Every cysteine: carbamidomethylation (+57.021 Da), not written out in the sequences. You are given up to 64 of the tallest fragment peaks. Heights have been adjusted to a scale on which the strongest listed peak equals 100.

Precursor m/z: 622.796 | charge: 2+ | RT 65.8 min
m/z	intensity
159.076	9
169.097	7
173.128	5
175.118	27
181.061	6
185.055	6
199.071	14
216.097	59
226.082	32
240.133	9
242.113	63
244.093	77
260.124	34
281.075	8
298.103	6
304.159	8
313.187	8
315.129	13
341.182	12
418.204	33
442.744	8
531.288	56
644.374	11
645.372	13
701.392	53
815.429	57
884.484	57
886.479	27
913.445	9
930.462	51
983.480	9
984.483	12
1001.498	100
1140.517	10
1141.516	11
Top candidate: NEADNGLLNER
Match probability: 0.99
Modifications: none | Molecular formula: C49H81N17O21 | Calculated monoisotopic mass: 1243.5793 Da | Bond coverage: 9 of 10 | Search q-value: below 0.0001 | Protein's organism: Pseudomonas aeruginosa | Observed mass: 1243.577 Da
Peak labels:
159.076	9	?
169.097	7	?
173.128	5	?
175.118	27	y1
181.061	6	?
185.055	6	?
199.071	14	?
216.097	59	a2
226.082	32	b2-18
240.133	9	?
242.113	63	?
244.093	77	b2
260.124	34	?
281.075	8	?
298.103	6	b3-17
304.159	8	y2
313.187	8	?
315.129	13	b3
341.182	12	?
418.204	33	y3
442.744	8	?
531.288	56	y4
644.374	11	y5
645.372	13	?
701.392	53	y6
815.429	57	y7
884.484	57	?
886.479	27	?
913.445	9	y8-17
930.462	51	y8
983.480	9	y9-18
984.483	12	y9-17
1001.498	100	y9
1140.517	10	?
1141.516	11	?

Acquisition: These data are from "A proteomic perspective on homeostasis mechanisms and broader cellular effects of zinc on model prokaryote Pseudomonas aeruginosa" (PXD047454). Sample source (organism): Pseudomonas aeruginosa PAO1. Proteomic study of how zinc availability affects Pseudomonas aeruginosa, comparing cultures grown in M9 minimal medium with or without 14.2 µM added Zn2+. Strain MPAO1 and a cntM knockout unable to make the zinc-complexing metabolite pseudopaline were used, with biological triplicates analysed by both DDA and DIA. Cell pellets lysed in HEPES/SDS, benzonase, DTT/iodoacetamide, magnetic bead (SP3-like) clean-up, trypsin digestion; C18 nanoLC 240-min gradient on Q Exactive, DDA top10 and DIA 24 m/z windows. Sample conditions: material: cells; medium: M9 minimal medium; time: 16 h (mid-log phase). Proteins were cut into peptides with trypsin. Source instrument: Q Exactive.